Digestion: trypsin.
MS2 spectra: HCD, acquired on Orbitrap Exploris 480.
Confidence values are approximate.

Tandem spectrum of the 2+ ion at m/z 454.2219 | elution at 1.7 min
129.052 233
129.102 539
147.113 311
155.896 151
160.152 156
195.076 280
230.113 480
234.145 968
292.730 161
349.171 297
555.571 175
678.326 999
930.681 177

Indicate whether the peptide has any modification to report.
No reportable modification.

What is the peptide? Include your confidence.
  TQSELDSK (95%)

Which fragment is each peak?
147.113 is y1, 234.145 is y2, 349.171 is y3, 678.326 is y6, 230.113 is b2, 129.102 is y1-H2O

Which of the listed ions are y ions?
y1, y2, y3 and y6.